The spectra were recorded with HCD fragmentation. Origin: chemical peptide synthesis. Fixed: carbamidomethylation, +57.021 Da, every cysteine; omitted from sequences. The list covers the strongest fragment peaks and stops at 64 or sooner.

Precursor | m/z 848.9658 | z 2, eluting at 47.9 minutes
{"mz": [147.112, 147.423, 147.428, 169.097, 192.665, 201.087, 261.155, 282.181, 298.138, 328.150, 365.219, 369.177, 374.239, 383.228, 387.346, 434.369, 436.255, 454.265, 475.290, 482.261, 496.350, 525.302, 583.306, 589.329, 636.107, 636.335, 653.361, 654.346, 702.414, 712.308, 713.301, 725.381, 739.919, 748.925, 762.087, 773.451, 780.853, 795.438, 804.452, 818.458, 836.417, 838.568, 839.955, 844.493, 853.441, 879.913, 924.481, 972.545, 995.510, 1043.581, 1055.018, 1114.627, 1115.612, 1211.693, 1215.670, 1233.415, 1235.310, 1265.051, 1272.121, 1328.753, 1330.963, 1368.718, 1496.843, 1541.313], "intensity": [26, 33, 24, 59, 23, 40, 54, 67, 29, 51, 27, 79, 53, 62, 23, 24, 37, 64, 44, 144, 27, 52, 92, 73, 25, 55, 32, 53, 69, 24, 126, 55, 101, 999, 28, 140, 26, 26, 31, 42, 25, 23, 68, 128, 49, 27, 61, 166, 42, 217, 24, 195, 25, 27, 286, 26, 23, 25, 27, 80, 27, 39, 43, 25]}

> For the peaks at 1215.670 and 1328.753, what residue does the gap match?
Here the gap is 113.083, a match for leucine or isoleucine (L/I) with its residue mass of 113.084.

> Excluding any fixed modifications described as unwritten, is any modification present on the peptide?
No modification to report.

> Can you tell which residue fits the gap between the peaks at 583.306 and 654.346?
The interval measures 71.040 and matches alanine (A), residue mass 71.037.

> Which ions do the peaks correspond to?
147.112 y1, 261.155 y2, 374.239 y3, 475.290 y4, 589.329 y5, 702.414 y6, 773.451 y7, 844.493 y8, 972.545 y9, 1043.581 y10, 1114.627 y11, 1215.670 y12, 1328.753 y13, 1496.843 y15, 748.925 y15²⁺, 201.087 b2, 298.138 b3, 369.177 b4, 482.261 b5, 583.306 b6, 654.346 b7, 725.381 b8, 853.441 b9, 924.481 b10, 995.510 b11, 739.919 y15-H2O²⁺, 636.335 b7-H2O, 836.417 b9-NH3, 454.265 a5, 839.955 precursor-H2O²⁺, 169.097 int. PA, 282.181 int. PAL, 383.228 int. PALT, 525.302 int. PALTAA

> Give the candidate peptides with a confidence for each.
AEPALTAAQAALNTLNK (confident, 99%)